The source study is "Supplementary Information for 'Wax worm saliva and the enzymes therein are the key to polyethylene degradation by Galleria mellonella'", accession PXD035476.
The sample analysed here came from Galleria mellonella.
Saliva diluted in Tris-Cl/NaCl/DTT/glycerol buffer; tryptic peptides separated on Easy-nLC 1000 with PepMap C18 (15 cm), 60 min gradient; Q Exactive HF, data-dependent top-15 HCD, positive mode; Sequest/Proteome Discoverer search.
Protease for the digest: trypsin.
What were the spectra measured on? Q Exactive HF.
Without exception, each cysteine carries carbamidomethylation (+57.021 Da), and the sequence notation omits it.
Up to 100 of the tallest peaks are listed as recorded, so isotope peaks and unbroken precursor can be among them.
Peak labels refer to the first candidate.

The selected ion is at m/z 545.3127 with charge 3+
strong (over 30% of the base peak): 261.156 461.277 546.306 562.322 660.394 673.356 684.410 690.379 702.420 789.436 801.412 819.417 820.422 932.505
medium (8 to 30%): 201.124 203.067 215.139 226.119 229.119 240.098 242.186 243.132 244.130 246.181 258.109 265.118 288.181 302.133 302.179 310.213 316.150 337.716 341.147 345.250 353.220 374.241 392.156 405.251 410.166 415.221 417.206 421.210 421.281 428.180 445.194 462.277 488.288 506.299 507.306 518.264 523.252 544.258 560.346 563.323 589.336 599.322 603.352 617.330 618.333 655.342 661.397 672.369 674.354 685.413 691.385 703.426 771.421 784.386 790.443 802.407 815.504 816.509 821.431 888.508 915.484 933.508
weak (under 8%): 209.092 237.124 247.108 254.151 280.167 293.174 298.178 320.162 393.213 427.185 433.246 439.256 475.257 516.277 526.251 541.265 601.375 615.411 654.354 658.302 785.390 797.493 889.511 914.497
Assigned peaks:
y2 +NK 261.156
y3 +L 374.241
y4 +S 461.277
y5 +T 562.322
y6 +Q 690.379
y7 +E 819.417
y8 +I 932.505
b2 +LK 242.186
b3 +Y 405.251
b4 +T 506.299
b5 +P 603.352
b5^2 302.179
b6 +V 702.420
b7 +I 815.504
y2-17 244.130
y6-18 672.369
y6-17 673.356
y7-18 801.412
y8-18 914.497
y8-17 915.484
b4-18 488.288
b5-18^2 293.174
b6-18 684.410
b7-18 797.493
SL internal 201.124
IE-28 internal 215.139
YT-28 internal 237.124
EQ-18 internal 240.098
IE internal 243.132
YT-18 internal 247.108
EQ internal 258.109
YT internal 265.118
TPV-18 internal 280.167
TPV internal 298.178
PVI internal 310.213
KYT internal 393.213
PVIE internal 439.256
y4 13C 462.277
b4 13C 507.306
y5 13C 563.323
y6-17 13C 674.354
b6-18 13C 685.413
y6 13C 691.385
b6 13C 703.426
b7 13C 816.509
y7 13C 820.422
y7 13C2 821.431
y8 13C 933.508
Match: LKYTPVIEQTSLNK (99%)
Mods: none
Error: +4.6 ppm
Explained intensity: 58%
Cleavages seen: 11 of 13
Taxon: Galleria mellonella
Order not shown by the fragments: L1-K2, N13-K14